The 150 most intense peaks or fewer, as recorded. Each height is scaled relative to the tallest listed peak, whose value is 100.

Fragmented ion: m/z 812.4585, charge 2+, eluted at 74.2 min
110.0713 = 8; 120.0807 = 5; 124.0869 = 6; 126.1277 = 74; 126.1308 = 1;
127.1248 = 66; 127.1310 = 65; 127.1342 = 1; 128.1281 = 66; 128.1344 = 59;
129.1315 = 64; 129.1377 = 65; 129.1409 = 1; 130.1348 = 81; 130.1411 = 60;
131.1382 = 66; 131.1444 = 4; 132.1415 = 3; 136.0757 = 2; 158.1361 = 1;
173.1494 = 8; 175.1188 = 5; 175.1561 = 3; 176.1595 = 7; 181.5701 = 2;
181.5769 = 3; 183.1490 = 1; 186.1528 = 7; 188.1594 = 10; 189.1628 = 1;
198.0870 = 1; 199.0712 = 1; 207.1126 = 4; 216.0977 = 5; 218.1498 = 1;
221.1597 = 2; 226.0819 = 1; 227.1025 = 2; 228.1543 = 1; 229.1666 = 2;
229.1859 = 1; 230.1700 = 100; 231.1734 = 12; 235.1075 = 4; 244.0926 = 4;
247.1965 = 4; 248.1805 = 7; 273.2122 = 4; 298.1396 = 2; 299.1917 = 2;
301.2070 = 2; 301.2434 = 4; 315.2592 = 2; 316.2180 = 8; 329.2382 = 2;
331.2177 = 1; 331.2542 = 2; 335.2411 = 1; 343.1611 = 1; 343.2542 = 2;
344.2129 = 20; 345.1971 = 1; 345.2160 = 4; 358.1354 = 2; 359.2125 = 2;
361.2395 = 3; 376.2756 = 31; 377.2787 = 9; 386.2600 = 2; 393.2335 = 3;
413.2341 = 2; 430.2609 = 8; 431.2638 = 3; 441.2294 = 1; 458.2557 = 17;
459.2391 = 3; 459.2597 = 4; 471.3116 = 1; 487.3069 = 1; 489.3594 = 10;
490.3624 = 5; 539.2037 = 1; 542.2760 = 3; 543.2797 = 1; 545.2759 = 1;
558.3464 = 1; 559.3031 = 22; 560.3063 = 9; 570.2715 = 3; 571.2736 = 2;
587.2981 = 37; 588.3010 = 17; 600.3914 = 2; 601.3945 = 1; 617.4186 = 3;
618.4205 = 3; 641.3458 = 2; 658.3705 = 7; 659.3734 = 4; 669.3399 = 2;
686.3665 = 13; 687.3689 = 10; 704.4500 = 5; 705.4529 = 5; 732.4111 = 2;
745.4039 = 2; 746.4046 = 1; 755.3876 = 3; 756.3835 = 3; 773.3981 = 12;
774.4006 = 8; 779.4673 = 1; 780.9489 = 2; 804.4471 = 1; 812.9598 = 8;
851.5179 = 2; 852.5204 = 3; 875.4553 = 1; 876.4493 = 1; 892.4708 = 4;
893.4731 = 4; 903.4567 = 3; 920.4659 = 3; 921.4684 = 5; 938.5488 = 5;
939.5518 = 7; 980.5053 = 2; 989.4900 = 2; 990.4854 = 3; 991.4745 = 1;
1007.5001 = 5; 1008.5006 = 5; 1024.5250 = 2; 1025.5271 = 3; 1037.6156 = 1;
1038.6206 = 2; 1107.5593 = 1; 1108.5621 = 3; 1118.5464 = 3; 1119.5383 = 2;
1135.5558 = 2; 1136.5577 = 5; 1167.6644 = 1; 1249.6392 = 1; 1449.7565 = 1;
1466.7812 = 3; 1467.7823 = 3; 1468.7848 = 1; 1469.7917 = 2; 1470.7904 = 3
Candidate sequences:
* (tmt)-NNEVSFSQIK(tmt)	0.99
Modifications: a TMT 6/10/11-plex tag on the N-terminus and a TMT 6/10/11-plex tag on K10; Calculated mass: 1622.9034 Da; Error: -0.6 ppm; Bond coverage: 9 of 9; Observed mass: 1622.902 Da
Matched peaks:
  376.2756 y1
  489.3594 y2
  617.4186 y3
  704.4500 y4
  851.5179 y5
  938.5488 y6
  1037.6156 y7
  344.2129 b1
  458.2557 b2
  587.2981 b3
  686.3665 b4
  773.3981 b5
  920.4659 b6
  1007.5001 b7
  1135.5558 b8
  600.3914 y3-NH3
  441.2294 b2-NH3
  570.2715 b3-NH3
  669.3399 b4-NH3
  755.3876 b5-H2O
  989.4900 b7-H2O
  316.2180 a1
  430.2609 a2
  559.3031 a3
  658.3705 a4
  745.4039 a5
  892.4708 a6
  1107.5593 a8
  198.0870 internal-SQ-H2O
  207.1126 internal-SF-CO
  216.0977 internal-SQ
  226.0819 internal-NE-H2O
  235.1075 internal-SF
  244.0926 internal-NE
  343.1611 internal-NEV
  120.0807 Imm-F
  230.1700 whole tag
  126.1277 reporter
  126.1308 reporter
  127.1248 reporter
  127.1310 reporter
  127.1342 reporter
  128.1281 reporter
  128.1344 reporter
  129.1315 reporter
  129.1377 reporter
  129.1409 reporter
  130.1348 reporter
  130.1411 reporter
  131.1382 reporter
  131.1444 reporter
  132.1415 reporter isotope
  231.1734 whole tag isotope
  345.2160 b1 isotope
  377.2787 y1 isotope
  431.2638 a2 isotope
  459.2597 b2 isotope
  490.3624 y2 isotope
  560.3063 a3 isotope
  571.2736 b3-NH3 isotope
  588.3010 b3 isotope
  601.3945 y3-NH3 isotope
  659.3734 a4 isotope
  687.3689 b4 isotope
  746.4046 a5 isotope
  774.4006 b5 isotope
  893.4731 a6 isotope
  1008.5006 b7 isotope

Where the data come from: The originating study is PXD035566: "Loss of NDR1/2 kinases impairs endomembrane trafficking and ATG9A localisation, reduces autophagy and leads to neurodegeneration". Organism: Mus musculus. Sample conditions: strain: C57BL/6J background; material: hippocampus; time: postnatal day 20; extract: total proteome (phospho-enrichment flow-through), high-pH reversed-phase fraction; tmt mix: 5 control and 5 Ndr1/2 double knockout hippocampi; fraction: high-pH fraction 4. The digesting enzyme was trypsin. Mass spectrometer: Orbitrap Eclipse. Fragmentation method: HCD.